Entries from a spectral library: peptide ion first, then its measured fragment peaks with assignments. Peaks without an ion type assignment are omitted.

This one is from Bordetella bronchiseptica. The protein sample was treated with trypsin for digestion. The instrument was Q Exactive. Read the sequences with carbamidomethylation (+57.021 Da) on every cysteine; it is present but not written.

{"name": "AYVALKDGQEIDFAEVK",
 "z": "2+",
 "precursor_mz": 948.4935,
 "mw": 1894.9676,
 "mz": [101.071, 120.081, 129.102, 130.086, 136.076, 147.113, 171.112, 173.092, 201.086, 207.112, 235.107, 242.185, 246.181, 263.103, 334.176, 357.212, 375.224, 405.213, 446.260, 518.294, 593.324, 689.842, 708.358, 950.486, 1135.562, 1250.594, 1378.680, 1379.680],
 "h": [110, 340, 999, 137, 417, 467, 110, 193, 78, 516, 951, 84, 309, 112, 737, 222, 119, 390, 181, 133, 211, 71, 82, 87, 150, 216, 136, 176],
 "ann": ["imm(Q)", "imm(F)", "y1-H2O", "y1-NH3", "imm(Y)", "y1", "VA internal", "AE-CO internal", "AE internal", "a2", "b2", "LK internal", "y2", "DF internal", "b3", "y3-H2O", "y3", "b4", "y4", "b5", "y5", "y12^2", "y6", "y8", "y10", "y11", "y12", "y12 isotope"]}
ID confidence: 99%